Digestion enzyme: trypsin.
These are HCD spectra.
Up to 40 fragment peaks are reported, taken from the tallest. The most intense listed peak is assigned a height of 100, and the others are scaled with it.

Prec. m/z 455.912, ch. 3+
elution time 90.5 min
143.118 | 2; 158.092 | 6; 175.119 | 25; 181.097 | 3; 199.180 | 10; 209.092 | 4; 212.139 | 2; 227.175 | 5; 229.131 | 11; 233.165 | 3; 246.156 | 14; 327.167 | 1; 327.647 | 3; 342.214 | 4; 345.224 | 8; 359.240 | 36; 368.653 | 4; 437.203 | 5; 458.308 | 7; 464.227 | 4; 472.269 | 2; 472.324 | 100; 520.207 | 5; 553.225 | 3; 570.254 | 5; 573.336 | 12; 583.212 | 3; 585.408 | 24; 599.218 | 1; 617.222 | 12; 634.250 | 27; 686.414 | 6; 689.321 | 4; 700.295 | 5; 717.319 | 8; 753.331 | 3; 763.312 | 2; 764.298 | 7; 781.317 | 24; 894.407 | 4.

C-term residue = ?
Arginine, R.

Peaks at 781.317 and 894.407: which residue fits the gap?
The interval measures 113.090 and matches leucine or isoleucine (L/I), residue mass 113.084.

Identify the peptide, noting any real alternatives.
KM[Oxidation]DENFLLIAR
Probability correct: 0.99

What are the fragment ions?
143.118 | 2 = none; 158.092 | 6 = y1-17; 175.119 | 25 = y1; 181.097 | 3 = none; 199.180 | 10 = internal LL-28; 209.092 | 4 = none; 212.139 | 2 = b2-64; 227.175 | 5 = internal LL; 229.131 | 11 = y2-17; 233.165 | 3 = none; 246.156 | 14 = y2; 327.167 | 1 = b3-64; 327.647 | 3 = none; 342.214 | 4 = y3-17; 345.224 | 8 = none; 359.240 | 36 = y3; 368.653 | 4 = none; 437.203 | 5 = none; 458.308 | 7 = none; 464.227 | 4 = none; 472.269 | 2 = none; 472.324 | 100 = y4; 520.207 | 5 = b4; 553.225 | 3 = none; 570.254 | 5 = b5-64; 573.336 | 12 = none; 583.212 | 3 = none; 585.408 | 24 = y5; 599.218 | 1 = none; 617.222 | 12 = b5-17; 634.250 | 27 = b5; 686.414 | 6 = none; 689.321 | 4 = none; 700.295 | 5 = none; 717.319 | 8 = b6-64; 753.331 | 3 = none; 763.312 | 2 = b6-18; 764.298 | 7 = b6-17; 781.317 | 24 = b6; 894.407 | 4 = b7.

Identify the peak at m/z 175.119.
That peak, m/z 175.119, is y1: the last residue (R), charge 1+.

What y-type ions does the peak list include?
y1, y2, y3, y4 and y5.